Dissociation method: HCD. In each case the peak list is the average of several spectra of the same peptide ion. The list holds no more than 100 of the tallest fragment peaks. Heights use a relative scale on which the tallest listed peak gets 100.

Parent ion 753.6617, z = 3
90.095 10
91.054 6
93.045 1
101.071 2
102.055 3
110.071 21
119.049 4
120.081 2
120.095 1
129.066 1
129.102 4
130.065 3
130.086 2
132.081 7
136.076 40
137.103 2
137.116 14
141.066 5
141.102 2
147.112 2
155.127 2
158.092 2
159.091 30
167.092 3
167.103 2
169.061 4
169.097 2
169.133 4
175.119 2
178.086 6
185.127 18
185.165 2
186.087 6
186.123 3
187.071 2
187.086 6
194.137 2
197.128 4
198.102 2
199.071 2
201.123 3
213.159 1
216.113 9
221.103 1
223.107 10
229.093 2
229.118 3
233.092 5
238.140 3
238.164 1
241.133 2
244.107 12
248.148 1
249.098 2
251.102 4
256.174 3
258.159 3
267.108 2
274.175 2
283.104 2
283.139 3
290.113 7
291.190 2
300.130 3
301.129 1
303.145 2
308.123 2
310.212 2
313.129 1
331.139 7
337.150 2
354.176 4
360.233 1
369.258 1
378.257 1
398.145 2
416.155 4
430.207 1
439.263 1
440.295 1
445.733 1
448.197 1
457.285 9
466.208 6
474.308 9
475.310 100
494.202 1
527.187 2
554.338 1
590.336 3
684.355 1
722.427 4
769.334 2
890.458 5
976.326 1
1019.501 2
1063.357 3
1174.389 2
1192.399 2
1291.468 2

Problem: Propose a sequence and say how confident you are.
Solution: YSGWVESSDNDEHYDPGK(+8)R(+10)
Match probability: 99%

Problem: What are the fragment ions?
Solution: 185.13 y1, 378.26 y3, 475.31 y4, 590.34 y5, 890.46 y7, 445.73 y7++, 1019.50 y8, 769.33 y13++, 251.10 b2, 308.12 b3, 494.20 b4, 233.09 b2-H2O, 290.11 b3-H2O, 223.11 a2, 466.21 a4, 194.14 int GK(+8), 201.12 int VE-CO, 216.11 int GW-CO, 229.12 int VE, 244.11 int GW, 249.10 int EH-H2O, 267.11 int EH, 291.19 int PGK(+8), 301.13 int HY, 313.13 int SGW-H2O, 331.14 int SGW, 416.16 int HYD, 430.21 int SGWV, 102.06 Imm-E, 110.07 Imm-H, 136.08 Imm-Y, 159.09 Imm-W

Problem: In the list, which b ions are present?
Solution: b2, b3 and b4.

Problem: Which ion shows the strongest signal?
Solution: The peak at m/z 475.310 is the ion y4, which here means the last 4 residues (PGKR), charge 1+.